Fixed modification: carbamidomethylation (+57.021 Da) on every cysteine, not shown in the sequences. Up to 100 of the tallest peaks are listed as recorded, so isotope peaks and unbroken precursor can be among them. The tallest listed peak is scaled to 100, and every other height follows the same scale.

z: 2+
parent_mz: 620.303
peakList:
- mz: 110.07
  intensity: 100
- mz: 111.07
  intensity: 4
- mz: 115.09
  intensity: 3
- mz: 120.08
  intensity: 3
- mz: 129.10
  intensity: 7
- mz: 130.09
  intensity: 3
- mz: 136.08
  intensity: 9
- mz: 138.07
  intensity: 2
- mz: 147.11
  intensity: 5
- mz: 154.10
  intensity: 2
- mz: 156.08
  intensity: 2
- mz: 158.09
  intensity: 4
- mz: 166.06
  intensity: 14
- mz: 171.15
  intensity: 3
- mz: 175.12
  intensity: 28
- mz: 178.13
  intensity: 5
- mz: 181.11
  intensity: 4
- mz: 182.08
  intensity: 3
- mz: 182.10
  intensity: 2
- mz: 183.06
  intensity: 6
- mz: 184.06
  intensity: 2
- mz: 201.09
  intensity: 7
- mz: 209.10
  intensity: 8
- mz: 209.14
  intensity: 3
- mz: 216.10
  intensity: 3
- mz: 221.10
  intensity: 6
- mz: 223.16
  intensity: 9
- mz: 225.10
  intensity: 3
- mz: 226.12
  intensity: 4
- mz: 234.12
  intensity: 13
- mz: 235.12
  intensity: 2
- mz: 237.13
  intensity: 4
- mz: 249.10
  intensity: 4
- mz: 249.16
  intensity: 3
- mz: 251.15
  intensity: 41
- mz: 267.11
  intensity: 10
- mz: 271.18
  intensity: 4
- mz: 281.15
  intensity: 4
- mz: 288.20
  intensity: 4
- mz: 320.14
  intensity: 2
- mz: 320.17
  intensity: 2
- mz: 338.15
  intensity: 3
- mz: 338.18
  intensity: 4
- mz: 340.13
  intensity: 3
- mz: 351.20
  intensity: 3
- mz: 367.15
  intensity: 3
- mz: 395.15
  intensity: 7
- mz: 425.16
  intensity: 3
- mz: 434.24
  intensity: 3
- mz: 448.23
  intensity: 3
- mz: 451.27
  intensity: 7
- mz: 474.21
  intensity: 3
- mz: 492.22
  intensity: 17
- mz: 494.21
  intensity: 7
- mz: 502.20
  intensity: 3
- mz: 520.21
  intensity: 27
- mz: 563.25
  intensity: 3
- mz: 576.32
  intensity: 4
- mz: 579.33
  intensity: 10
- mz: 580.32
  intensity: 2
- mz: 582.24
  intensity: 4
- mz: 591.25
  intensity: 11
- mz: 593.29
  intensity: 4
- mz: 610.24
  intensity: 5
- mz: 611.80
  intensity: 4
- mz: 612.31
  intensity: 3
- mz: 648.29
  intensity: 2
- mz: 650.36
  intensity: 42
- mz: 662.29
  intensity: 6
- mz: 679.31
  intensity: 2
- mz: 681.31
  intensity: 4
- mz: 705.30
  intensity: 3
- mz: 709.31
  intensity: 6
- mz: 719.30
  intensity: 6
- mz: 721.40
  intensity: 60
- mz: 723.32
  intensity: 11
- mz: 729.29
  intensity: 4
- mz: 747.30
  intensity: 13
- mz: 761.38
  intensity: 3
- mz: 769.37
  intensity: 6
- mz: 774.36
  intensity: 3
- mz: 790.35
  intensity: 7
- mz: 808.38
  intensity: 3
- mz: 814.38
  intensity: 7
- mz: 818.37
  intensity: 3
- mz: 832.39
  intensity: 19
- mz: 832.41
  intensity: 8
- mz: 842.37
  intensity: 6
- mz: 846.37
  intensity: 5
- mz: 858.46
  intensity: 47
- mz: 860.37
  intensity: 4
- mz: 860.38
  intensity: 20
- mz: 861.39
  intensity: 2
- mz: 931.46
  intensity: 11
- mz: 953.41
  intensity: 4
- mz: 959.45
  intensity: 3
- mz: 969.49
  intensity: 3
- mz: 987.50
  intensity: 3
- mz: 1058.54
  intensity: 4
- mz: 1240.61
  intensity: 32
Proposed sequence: LHSQPCHVVY
Match confidence: very high, 98%
Calculated monoisotopic mass: 1238.5866 Da; Matched intensity: 33%; Observed mass: 1238.591 Da; Cleavage: one end was not made by the enzyme
Ion assignments: 182.08 is y1 | 281.15 is y2 | 774.36 is y6 | 251.15 is b2 | 338.18 is b3 | 723.32 is b6 | 860.38 is b7 | 959.45 is b8 | 1058.54 is b9 | 320.17 is b3-H2O | 448.23 is b4-H2O | 705.30 is b6-H2O | 842.37 is b7-H2O | 223.16 is a2 | 832.39 is a7 | 931.46 is a8 | 611.80 is parent-NH3++ | 395.15 is int(PCH) | 494.21 is int(PCHV) | 593.29 is int(PCHVV) | 110.07 is Imm-H | 136.08 is Imm-Y | 111.07 is Imm-H isotope | 861.39 is b7 isotope

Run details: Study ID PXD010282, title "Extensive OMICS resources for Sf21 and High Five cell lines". Species in the dataset: Spodoptera frugiperda and Trichoplusia ni. Recorded for this sample: strain: Sf21; material: cells; extract: tryptic peptides, high pH reversed-phase prefractionated; method: MaxQuant Andromeda peak list, HCD FTMS. The peptides come from proteins digested with trypsin. Fragment m/z values are singly charged equivalents where a charge could be assigned, and as recorded otherwise.